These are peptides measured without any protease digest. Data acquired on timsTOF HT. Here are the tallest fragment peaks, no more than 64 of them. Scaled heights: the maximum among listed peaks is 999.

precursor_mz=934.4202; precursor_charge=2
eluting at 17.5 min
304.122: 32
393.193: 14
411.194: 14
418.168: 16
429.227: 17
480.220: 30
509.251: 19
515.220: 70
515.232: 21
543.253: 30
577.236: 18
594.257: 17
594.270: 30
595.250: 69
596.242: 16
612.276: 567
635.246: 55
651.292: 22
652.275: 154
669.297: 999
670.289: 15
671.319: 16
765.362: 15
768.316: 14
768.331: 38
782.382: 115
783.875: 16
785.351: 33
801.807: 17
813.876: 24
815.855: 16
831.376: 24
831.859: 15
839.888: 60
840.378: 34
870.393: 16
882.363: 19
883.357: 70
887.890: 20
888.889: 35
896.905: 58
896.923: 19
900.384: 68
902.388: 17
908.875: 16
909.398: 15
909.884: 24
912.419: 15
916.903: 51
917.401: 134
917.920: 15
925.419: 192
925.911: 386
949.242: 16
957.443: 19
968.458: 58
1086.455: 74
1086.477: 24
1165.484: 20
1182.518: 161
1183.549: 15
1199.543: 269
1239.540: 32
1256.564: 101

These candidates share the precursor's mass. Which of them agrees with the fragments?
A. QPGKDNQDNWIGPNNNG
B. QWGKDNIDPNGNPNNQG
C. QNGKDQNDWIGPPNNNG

C, namely QNGKDQNDWIGPPNNNG. b and y ions matched in the spectrum: 6 for A, 3 for B and 17 for C.

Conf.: high
Annotated peaks:
y3	304.122
y4	418.168
y5	515.220
y6	612.276
y7	669.297
y8	782.382
y9	968.458
y16^2	870.393
b5	543.253
b6	671.319
b7	785.351
b8	900.384
b9	1086.455
b10	1199.543
b11	1256.564
b15^2	839.888
b16^2	896.905
y6-NH3	595.250
y7-NH3	652.275
y8-NH3	765.362
b4-NH3	411.194
b7-NH3	768.331
b8-H2O	882.363
b8-NH3	883.357
b10-NH3	1182.518
b11-NH3	1239.540
b15-NH3^2	831.376
b16-H2O^2	887.890
parent-H2O^2	925.419
parent-NH3^2	925.911